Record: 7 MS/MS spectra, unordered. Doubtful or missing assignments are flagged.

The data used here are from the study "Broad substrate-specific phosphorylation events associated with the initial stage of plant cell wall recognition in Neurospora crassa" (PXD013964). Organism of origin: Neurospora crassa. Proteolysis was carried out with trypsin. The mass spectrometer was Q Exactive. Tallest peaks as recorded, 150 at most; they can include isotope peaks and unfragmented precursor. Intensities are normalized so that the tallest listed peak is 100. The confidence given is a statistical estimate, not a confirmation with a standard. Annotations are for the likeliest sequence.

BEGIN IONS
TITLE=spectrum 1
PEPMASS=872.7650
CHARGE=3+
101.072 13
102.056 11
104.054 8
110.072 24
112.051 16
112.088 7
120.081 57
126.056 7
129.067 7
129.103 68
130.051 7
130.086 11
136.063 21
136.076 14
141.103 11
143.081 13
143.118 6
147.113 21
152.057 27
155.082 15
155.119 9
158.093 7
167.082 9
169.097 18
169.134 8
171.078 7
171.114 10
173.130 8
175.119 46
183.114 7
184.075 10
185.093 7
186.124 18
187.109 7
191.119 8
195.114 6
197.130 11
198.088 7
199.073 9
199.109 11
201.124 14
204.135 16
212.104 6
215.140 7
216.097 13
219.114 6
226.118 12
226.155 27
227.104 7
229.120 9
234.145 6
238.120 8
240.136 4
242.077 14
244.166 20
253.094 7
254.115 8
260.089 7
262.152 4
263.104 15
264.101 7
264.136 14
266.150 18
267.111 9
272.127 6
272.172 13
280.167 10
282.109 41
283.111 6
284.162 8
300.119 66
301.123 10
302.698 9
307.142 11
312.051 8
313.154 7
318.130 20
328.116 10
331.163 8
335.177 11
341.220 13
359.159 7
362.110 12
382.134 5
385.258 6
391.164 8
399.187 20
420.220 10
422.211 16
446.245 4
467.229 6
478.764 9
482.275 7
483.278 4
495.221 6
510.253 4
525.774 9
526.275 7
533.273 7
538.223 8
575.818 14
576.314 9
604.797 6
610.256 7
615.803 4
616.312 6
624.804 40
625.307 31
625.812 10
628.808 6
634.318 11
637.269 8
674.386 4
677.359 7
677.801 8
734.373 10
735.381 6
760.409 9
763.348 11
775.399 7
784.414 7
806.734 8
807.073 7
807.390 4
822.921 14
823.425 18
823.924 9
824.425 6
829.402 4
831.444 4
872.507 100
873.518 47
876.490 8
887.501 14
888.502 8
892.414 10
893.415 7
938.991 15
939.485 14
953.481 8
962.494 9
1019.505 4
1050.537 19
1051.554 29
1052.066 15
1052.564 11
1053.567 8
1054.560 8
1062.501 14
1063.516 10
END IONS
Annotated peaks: 147.113 = y1 +K | 204.135 = y2 +G | 335.177 = y3 +M | 422.211 = y4 +S | 760.409 = y8 | 831.444 = y9 +A | 130.051 = b1 +(+42.01)-S | 318.130 = b3 +ST | 129.103 = y1-H2O | 130.086 = y1-NH3 | 186.124 = y2-H2O | 187.109 = y2-NH3 | 938.991 = y20-H3PO4^2 | 1051.554 = y22-H3PO4^2 | 199.073 = b2-H2O | 300.119 = b3-H2O | 399.187 = b4-H2O | 102.056 = a1 | 104.054 = Imm-M | 112.088 = Imm-R-NH3 | 301.123 = b3-H2O+i | 939.485 = y20-H3PO4^2+i
Peptide call: (+42.01)-SSTVPKPARLSSGPPNS(+79.97)AGPALSMGK
How sure: 50%
Other contenders: (+42.01)-SSTVPKPARLSS(+79.97)GPPNSAGPALSMGK 30%; (+42.01)-SSTVPKPARLS(+79.97)SGPPNSAGPALSMGK 10%
Neutral mass: 2615.273 Da

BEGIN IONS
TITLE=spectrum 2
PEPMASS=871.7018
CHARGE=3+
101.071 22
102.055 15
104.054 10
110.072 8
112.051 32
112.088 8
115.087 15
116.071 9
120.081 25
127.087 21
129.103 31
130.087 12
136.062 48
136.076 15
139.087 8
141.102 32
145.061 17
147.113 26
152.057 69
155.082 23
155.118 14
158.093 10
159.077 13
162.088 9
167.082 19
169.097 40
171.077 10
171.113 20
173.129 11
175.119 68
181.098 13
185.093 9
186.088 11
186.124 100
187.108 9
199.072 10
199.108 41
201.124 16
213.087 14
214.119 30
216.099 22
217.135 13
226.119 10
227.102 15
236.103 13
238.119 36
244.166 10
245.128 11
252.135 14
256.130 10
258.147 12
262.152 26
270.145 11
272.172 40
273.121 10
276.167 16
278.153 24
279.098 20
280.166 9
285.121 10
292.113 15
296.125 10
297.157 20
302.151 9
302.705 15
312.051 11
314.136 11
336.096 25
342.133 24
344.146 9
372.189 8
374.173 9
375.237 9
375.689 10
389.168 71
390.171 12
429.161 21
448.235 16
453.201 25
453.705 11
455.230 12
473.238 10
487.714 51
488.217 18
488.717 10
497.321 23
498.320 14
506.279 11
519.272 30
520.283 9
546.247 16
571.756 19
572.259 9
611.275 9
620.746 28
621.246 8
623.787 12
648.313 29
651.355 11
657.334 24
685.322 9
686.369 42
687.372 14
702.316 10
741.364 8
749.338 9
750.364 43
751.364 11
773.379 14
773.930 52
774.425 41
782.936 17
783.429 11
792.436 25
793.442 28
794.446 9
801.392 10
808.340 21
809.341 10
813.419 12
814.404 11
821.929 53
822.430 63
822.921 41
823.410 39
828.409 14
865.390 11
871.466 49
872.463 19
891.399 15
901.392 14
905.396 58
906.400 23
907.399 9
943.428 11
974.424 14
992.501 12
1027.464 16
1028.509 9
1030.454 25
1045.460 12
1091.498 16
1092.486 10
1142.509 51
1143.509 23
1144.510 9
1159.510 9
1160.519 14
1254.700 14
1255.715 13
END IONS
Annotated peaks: 175.119 = y1 +R | 448.235 = y3 +C(+57.02)L | 519.272 = y4 +A | 648.313 = y5 +E | 808.340 = y6 +C(+57.02) | 905.396 = y7 +P | 453.201 = y7^2 | 620.746 = y10^2 +PAS(+79.97) | 145.061 = b2 +SG | 258.147 = b3 +I | 372.189 = b4 +N | 473.238 = b5 +T | 685.322 = b7 +PD | 901.392 = b9 +TD | 158.093 = y1-NH3 | 974.424 = y8-H3PO4 | 487.714 = y8-H3PO4^2 | 1045.460 = y9-H3PO4 | 1142.509 = y10-H3PO4 | 571.756 = y10-H3PO4^2 | 865.390 = y16-H3PO4^2 | 455.230 = b5-H2O | 273.121 = internal-SGQ | 296.125 = internal-TPD-H2O | 297.157 = internal-QPA | 314.136 = internal-TPD | 336.096 = internal-PAS(+79.97) | 429.161 = internal-PDTD | 101.071 = Imm-Q | 102.055 = Imm-E | 112.088 = Imm-R-NH3 | 453.705 = y7^2+i | 488.217 = y8-H3PO4^2+i | 488.717 = y8-H3PO4^2+2i | 572.259 = y10-H3PO4^2+i | 621.246 = y10^2+i | 809.341 = y6+i | 906.400 = y7+i | 907.399 = y7+2i | 1143.509 = y10-H3PO4+i | 1144.510 = y10-H3PO4+2i
Peptide call: SGINTPDTDSLSGQPAS(+79.97)PC(+57.02)EAC(+57.02)LR
How sure: 99%
Chemical formula: C101H166N31O44PS2; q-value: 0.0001; Neutral mass: 2612.084 Da; Residues the ladder does not order: S1-G2, P6-D7, T8-D9, S10-Q14, P15-S17, C22-L23

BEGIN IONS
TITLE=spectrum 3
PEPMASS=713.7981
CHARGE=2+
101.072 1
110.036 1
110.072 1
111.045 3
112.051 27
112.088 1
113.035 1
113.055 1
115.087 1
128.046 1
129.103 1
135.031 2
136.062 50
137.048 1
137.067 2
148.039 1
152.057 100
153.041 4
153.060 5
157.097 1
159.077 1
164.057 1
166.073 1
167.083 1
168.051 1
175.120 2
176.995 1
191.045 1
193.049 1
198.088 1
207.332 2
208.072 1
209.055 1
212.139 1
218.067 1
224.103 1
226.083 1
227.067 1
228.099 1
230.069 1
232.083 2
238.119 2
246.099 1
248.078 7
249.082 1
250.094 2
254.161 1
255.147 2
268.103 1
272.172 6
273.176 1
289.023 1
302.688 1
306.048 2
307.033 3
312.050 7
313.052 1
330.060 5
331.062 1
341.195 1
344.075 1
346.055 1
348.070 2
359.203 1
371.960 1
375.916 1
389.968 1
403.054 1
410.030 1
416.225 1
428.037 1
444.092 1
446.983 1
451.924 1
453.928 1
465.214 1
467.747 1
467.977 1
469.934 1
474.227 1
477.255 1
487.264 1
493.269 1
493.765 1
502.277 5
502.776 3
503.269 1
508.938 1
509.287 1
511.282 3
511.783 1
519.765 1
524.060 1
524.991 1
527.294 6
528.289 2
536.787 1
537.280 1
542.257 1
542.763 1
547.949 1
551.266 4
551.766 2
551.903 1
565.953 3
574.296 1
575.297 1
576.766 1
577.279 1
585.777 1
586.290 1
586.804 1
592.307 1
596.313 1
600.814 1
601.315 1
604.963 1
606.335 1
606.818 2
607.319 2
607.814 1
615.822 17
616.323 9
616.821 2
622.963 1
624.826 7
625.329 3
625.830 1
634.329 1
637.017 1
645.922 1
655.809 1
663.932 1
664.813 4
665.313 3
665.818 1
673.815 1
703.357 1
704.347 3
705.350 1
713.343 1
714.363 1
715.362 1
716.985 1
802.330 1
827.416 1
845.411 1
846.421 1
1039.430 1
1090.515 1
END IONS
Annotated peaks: 175.120 = y1 +R | 272.172 = y2 +P | 359.203 = y3 +S | 527.294 = y5 +PA | 474.227 = y8^2 +PRS(+79.97) | 551.266 = y10^2 +PG | 159.077 = b2 +SA | 254.161 = y2-H2O | 255.147 = y2-NH3 | 341.195 = y3-H2O | 509.287 = y5-H2O | 596.313 = y6-H3PO4 | 465.214 = y8-H2O^2 | 502.277 = y10-H3PO4^2 | 542.257 = y10-H2O^2 | 585.777 = y11-H3PO4^2 | 228.099 = b3-H3PO4 | 802.330 = b8-H3PO4 | 664.813 = prec-H3PO4^2 | 112.088 = Imm-R-NH3 | 273.176 = y2+i | 502.776 = y10-H3PO4^2+i | 542.763 = y10-H2O^2+i | 551.766 = y10^2+i | 665.313 = prec-H3PO4^2+i | 665.818 = prec-H3PO4^2+2i
Peptide call: SAS(+79.97)PGPRS(+79.97)PASPR
How sure: 75%
Other contenders: S(+79.97)ASPGPRS(+79.97)PASPR 15%
Neutral mass: 1425.582 Da

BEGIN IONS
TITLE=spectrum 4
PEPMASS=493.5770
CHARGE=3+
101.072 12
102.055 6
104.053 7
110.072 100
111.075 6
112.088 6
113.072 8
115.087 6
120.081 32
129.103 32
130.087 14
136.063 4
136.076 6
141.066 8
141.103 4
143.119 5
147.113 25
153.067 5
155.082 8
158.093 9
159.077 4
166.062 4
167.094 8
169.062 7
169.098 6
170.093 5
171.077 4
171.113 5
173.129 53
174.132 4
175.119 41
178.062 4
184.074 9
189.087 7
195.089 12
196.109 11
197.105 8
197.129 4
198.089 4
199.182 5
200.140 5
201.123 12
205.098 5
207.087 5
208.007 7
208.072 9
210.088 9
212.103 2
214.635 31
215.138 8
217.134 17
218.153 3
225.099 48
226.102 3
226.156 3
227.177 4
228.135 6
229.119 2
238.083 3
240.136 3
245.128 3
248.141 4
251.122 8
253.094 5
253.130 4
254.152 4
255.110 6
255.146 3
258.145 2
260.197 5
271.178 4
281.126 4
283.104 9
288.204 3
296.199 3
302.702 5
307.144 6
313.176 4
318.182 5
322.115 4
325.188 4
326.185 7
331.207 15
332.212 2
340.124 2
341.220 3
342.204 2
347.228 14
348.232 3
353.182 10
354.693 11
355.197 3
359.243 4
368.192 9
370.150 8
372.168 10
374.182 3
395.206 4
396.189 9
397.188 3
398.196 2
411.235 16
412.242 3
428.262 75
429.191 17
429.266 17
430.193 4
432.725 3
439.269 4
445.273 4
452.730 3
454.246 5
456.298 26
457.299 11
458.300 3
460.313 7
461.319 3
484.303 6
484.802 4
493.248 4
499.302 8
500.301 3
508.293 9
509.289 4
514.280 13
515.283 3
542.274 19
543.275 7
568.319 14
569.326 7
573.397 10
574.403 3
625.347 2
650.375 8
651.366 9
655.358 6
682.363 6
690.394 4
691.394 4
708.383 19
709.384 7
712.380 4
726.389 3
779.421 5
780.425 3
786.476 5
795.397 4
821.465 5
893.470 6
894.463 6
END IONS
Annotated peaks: 175.119 = y1 +R | 331.207 = y3 +GV | 428.262 = y4 +P | 214.635 = y4^2 | 499.302 = y5 +A | 225.099 = b2 +SH | 372.168 = b3 +F | 429.191 = b4 +G | 542.274 = b5 +L | 655.358 = b6 +L | 712.380 = b7 +G | 158.093 = y1-NH3 | 411.235 = y4-NH3 | 568.319 = y6-H3PO4 | 726.389 = y8-H3PO4 | 207.087 = b2-H2O | 197.105 = a2 | 514.280 = a5 | 141.066 = internal-GT-H2O | 141.103 = internal-AP-CO | 143.119 = internal-GL-CO | 155.082 = internal-PG | 159.077 = internal-GT | 169.098 = internal-AP | 171.113 = internal-GL | 199.182 = internal-LL-CO | 205.098 = internal-FG | 227.177 = internal-LL | 254.152 = internal-PGV | 318.182 = internal-FGL | 325.188 = internal-APGV | 341.220 = internal-GLLG | 110.072 = Imm-H | 112.088 = Imm-R-NH3 | 120.081 = Imm-F | 111.075 = Imm-H+i | 215.138 = y4^2+i | 226.102 = b2+i | 332.212 = y3+i | 412.242 = y4-NH3+i | 429.266 = y4+i | 430.193 = b4+i | 500.301 = y5+i | 515.283 = a5+i | 543.275 = b5+i | 569.326 = y6-H3PO4+i
Peptide call: SHFGLLGTS(+79.97)APGVR
How sure: 80%
Other contenders: SHFGLLGT(+79.97)SAPGVR 15%
Neutral mass: 1477.709 Da

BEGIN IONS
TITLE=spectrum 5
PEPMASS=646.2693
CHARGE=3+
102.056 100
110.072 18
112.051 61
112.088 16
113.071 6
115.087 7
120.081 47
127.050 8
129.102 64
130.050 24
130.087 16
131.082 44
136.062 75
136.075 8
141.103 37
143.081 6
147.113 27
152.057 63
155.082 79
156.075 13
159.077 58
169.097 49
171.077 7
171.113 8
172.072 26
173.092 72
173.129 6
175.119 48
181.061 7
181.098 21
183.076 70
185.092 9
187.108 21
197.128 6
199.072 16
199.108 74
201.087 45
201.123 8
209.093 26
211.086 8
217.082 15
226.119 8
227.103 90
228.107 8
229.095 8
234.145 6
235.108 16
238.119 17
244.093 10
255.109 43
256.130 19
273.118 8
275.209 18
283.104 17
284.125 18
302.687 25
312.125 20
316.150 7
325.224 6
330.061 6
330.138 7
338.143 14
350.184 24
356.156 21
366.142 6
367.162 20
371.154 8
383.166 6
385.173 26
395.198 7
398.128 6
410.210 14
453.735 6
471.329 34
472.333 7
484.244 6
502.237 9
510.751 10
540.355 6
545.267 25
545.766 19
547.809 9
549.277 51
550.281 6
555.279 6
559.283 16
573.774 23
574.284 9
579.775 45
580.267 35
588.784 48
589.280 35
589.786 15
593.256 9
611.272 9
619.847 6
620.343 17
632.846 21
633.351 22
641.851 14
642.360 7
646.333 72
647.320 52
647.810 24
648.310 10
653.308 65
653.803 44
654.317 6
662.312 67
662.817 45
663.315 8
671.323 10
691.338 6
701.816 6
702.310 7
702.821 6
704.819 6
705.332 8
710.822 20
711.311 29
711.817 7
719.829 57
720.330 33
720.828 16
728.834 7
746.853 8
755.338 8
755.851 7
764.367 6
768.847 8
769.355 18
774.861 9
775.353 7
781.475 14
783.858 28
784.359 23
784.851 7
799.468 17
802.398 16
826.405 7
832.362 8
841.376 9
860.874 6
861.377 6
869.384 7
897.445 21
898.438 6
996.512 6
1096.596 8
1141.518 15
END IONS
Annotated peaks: 175.119 = y1 +R | 549.277 = y4 +PYN | 410.210 = y7^2 +GGR | 453.735 = y8^2 +S | 510.751 = y9^2 +N | 711.311 = y12^2 +FSS(+79.97) | 159.077 = b2 +TG | 273.118 = b3 +N | 330.138 = b4 +G | 802.398 = y7-NH3 | 502.237 = y9-NH3^2 | 545.267 = y10-H3PO4^2 | 588.784 = y11-H3PO4^2 | 662.312 = y12-H3PO4^2 | 719.829 = y13-H3PO4^2 | 755.338 = y14-H3PO4^2 | 783.858 = y15-H3PO4^2 | 869.384 = y17-H3PO4^2 | 255.109 = b3-H2O | 312.125 = b4-H2O | 383.166 = b5-H2O | 131.082 = a2 | 229.095 = internal-GNG | 244.093 = internal-GAD | 112.088 = Imm-R-NH3 | 120.081 = Imm-F | 136.075 = Imm-Y | 545.766 = y10-H3PO4^2+i | 550.281 = y4+i | 589.280 = y11-H3PO4^2+i | 589.786 = y11-H3PO4^2+2i | 662.817 = y12-H3PO4^2+i | 663.315 = y12-H3PO4^2+2i | 711.817 = y12^2+i | 720.330 = y13-H3PO4^2+i | 720.828 = y13-H3PO4^2+2i | 784.359 = y15-H3PO4^2+i
Peptide call: TGNGADFSS(+79.97)NSGGRPYNR
How sure: 75%
Other contenders: TGNGADFS(+79.97)SNSGGRPYNR 15%; TGNGADFSSNS(+79.97)GGRPYNR 5%
Neutral mass: 1935.786 Da

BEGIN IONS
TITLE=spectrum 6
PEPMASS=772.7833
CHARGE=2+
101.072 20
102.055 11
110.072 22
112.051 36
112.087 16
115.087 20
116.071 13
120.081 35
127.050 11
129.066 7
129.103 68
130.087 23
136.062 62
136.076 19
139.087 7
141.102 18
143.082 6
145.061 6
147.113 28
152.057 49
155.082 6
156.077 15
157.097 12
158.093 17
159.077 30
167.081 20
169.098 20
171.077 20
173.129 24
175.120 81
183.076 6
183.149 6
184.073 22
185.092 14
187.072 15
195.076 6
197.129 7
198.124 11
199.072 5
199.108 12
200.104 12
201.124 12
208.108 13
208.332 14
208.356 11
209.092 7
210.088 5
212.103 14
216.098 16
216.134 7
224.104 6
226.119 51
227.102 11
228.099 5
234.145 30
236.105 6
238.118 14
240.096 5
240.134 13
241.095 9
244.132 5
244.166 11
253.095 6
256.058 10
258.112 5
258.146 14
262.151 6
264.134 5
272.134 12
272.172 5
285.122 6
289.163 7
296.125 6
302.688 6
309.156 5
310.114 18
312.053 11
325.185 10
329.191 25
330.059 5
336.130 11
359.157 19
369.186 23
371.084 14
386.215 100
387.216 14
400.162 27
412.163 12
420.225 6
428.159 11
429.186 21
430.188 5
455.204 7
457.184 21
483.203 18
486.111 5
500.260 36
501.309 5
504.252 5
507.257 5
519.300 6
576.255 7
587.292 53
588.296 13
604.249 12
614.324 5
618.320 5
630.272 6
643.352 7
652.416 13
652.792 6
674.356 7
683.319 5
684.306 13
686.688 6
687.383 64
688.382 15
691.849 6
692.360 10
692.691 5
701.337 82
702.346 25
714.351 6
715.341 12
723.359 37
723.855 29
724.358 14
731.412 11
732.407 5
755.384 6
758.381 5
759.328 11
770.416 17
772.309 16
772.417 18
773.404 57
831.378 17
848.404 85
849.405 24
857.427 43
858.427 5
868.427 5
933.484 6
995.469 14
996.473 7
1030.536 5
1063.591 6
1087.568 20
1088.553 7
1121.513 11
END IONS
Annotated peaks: 175.120 = y1 +R | 289.163 = y2 +N | 386.215 = y3 +P | 500.260 = y4 +N | 587.292 = y5 +S | 701.337 = y6 +N | 848.404 = y7 +F | 995.469 = y8 +F | 158.093 = y1-NH3 | 272.134 = y2-NH3 | 369.186 = y3-NH3 | 683.319 = y6-H2O | 684.306 = y6-NH3 | 831.378 = y7-NH3 | 1121.513 = y10-H3PO4 | 171.077 = b2-H3PO4 | 228.099 = b3-H3PO4 | 285.122 = b4-H3PO4 | 112.087 = Imm-R-NH3 | 120.081 = Imm-F | 387.216 = y3+i | 588.296 = y5+i | 702.346 = y6+i | 849.405 = y7+i | 996.473 = y8+i
Peptide call: TS(+79.97)GGS(+79.97)FFNSNPNR
How sure: 85%
Other contenders: T(+79.97)SGGS(+79.97)FFNSNPNR 15%
Chemical formula: C58H87N19O27P2; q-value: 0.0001; Neutral mass: 1543.552 Da; Residues the ladder does not order: T1-S5

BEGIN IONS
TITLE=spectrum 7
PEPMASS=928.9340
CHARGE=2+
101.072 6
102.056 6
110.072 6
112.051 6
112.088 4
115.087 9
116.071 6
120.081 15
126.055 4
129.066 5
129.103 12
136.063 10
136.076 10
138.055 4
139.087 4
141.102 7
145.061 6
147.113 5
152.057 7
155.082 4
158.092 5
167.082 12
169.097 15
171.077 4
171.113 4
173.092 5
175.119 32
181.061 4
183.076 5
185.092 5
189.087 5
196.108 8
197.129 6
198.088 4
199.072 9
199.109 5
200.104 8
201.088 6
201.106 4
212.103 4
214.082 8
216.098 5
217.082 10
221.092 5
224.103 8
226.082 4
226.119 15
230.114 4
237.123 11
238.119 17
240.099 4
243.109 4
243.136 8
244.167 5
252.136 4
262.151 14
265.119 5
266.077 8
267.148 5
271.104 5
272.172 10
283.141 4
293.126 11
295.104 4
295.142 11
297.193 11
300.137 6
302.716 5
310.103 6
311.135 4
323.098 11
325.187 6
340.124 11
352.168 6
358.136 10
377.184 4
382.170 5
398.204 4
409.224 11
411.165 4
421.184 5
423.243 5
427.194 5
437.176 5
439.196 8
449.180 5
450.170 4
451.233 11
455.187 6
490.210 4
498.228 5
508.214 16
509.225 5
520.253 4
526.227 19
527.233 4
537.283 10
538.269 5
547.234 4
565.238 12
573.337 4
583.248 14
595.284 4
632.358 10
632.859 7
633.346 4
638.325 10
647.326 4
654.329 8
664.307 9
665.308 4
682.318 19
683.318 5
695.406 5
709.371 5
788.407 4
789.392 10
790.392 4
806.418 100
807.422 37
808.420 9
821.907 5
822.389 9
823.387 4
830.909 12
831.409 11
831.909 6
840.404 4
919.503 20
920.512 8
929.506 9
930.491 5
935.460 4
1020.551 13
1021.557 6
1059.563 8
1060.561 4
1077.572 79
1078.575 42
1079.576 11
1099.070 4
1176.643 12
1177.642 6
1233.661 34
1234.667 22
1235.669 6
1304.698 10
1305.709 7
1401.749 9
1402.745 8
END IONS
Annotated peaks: 175.119 = y1 +R | 262.151 = y2 +S | 409.224 = y3 +F | 537.283 = y4 +Q | 638.325 = y5 +T | 709.371 = y6 +A | 806.418 = y7 +P | 919.503 = y8 +L | 1020.551 = y9 +T | 1077.572 = y10 +G | 1176.643 = y11 +V | 1233.661 = y12 +G | 1304.698 = y13 +A | 1401.749 = y14 +P | 145.061 = b2 +SG | 158.092 = y1-NH3 | 520.253 = y4-NH3 | 788.407 = y7-H2O | 789.392 = y7-NH3 | 1059.563 = y10-H2O | 214.082 = b3-H2O | 271.104 = b4-H2O | 358.136 = b5-H3PO4 | 455.187 = b6-H3PO4 | 526.227 = b7-H3PO4 | 583.248 = b8-H3PO4 | 682.318 = b9-H3PO4 | 129.066 = internal-AG | 141.102 = internal-PA-CO | 155.082 = internal-AT-H2O | 169.097 = internal-PA | 173.092 = internal-AT | 212.103 = internal-TQ-H2O | 226.119 = internal-PAG | 230.114 = internal-TQ | 325.187 = internal-PAGV | 377.184 = internal-TQF | 398.204 = internal-PATQ | 101.072 = Imm-Q | 112.088 = Imm-R-NH3 | 120.081 = Imm-F | 527.233 = b7-H3PO4+i | 683.318 = b9-H3PO4+i | 790.392 = y7-NH3+i | 807.422 = y7+i | 808.420 = y7+2i | 920.512 = y8+i | 1021.557 = y9+i | 1060.561 = y10-H2O+i | 1078.575 = y10+i | 1079.576 = y10+2i | 1177.642 = y11+i | 1234.667 = y12+i | 1235.669 = y12+2i | 1305.709 = y13+i | 1402.745 = y14+i
Peptide call: SGSGS(+79.97)PAGVGTLPATQFSR
How sure: 65%
Other contenders: SGS(+79.97)GSPAGVGTLPATQFSR 25%; S(+79.97)GSGSPAGVGTLPATQFSR 5%
Neutral mass: 1855.853 Da